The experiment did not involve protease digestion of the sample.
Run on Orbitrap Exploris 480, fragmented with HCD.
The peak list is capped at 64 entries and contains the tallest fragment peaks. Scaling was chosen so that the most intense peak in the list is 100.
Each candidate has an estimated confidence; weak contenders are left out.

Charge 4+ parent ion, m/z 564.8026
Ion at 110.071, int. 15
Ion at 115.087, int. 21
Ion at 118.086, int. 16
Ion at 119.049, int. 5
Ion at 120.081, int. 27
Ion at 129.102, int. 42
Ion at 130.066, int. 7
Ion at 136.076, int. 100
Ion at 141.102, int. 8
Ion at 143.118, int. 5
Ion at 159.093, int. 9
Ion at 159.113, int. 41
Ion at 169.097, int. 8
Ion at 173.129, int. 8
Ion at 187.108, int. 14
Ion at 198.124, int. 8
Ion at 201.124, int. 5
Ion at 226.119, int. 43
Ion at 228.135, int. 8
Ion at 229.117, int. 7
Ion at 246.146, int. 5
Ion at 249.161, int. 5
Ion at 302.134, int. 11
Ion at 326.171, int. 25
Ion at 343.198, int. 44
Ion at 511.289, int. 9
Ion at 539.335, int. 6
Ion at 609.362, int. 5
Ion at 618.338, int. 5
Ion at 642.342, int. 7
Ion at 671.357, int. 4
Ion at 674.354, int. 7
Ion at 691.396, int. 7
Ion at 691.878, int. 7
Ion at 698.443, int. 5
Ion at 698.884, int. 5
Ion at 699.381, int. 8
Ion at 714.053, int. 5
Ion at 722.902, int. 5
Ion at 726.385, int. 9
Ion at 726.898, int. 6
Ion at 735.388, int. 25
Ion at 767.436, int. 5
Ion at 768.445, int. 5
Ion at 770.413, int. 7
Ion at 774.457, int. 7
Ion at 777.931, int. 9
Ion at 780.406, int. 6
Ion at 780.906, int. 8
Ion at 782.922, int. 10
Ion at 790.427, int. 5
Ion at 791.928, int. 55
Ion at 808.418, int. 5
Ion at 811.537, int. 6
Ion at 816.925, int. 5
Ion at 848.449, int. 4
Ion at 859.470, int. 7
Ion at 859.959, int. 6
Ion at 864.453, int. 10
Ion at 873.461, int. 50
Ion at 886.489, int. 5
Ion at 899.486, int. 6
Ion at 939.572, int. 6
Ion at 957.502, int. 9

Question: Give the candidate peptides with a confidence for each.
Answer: SVDYGKKSKLEFSIYPAPQV (very high)

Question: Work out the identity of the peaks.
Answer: 118.086 y1 | 120.081 immonium F | 136.076 immonium Y | 159.113 a2 | 169.097 b2-18 | 173.129 int(SI-28) | 187.108 b2 | 198.124 int(PQ-28) | 201.124 int(SI) | 226.119 int(PQ) | 228.135 y2-18 | 229.117 y2-17 | 246.146 y2 | 302.134 b3 | 326.171 y3-17 | 343.198 y3 | 511.289 y5 | 618.338 b11^2 | 674.354 y6 | 691.878 b12^2 | 726.385 b13-18^2 | 735.388 b13^2 | 770.413 y7-17 | 782.922 b14-18^2 | 791.928 b14^2 | 859.470 y15-17^2 | 864.453 b15-18^2 | 873.461 b15^2 | 957.502 b17^2

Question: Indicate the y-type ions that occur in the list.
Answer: y1, y2, y3, y5 and y6.

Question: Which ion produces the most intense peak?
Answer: The annotation at m/z 136.076 is immonium Y, which stands for the immonium ion of tyrosine.